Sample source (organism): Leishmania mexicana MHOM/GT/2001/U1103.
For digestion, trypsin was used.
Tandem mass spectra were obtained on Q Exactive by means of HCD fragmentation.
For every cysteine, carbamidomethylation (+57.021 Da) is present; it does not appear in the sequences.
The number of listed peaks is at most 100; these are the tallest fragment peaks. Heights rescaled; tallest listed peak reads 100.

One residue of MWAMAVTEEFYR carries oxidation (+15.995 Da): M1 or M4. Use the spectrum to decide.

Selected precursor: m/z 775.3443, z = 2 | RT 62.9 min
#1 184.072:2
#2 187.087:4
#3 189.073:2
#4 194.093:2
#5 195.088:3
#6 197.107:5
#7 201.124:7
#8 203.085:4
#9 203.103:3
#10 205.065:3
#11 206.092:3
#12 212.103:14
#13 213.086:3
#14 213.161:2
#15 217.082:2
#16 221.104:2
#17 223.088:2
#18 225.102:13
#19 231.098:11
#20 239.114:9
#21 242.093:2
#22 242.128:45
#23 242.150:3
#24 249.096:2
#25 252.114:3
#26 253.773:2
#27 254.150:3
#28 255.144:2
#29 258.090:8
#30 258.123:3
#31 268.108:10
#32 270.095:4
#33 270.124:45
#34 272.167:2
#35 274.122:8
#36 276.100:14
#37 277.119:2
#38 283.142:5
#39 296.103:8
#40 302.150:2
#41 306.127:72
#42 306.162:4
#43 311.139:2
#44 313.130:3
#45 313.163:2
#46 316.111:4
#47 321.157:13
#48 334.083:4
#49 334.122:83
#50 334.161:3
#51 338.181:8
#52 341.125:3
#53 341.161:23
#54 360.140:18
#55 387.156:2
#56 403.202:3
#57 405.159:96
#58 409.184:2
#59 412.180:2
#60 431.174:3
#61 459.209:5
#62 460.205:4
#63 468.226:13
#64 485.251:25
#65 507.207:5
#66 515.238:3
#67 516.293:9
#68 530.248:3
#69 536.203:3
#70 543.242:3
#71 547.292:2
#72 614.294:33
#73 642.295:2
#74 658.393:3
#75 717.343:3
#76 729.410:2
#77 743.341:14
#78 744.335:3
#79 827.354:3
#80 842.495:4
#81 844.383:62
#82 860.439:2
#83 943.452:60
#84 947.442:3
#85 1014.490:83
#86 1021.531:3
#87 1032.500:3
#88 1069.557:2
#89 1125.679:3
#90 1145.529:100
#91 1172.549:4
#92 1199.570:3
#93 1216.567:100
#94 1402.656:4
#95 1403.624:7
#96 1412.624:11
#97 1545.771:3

Putting the modification on M1 matches b3+ at 405.159, y9+ at 1145.529 and y10+ at 1216.567; putting it on M4 does not. With the modification at M1, the peptide reads M[+15.9949]WAMAVTEEFYR.

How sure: almost certain, 99%
Ions assigned:
338.181: y2+
485.251: y3+
614.294: y4+
743.341: y5+
844.383: y6+
943.452: y7+
1014.490: y8+
1145.529: y9+
1216.567: y10+
1402.656: y11+
334.122: b2+
405.159: b3+
536.203: b4+
321.157: y2-NH3+
468.226: y3-NH3+
827.354: y6-NH3+
270.124: b2-CH4SO+
316.111: b2-H2O+
341.161: b3-CH4SO+
543.242: b5-CH4SO+
306.127: a2+
201.124: internal VT
203.085: internal AM
203.103: internal TE-CO
213.086: internal TE-H2O
231.098: internal TE
258.123: internal WA
274.122: internal AMA
277.119: internal EF
283.142: internal FY-CO
311.139: internal FY
360.140: internal TEE
403.202: internal MAVT
459.209: internal VTEE
460.205: internal WAMA
507.207: internal TEEF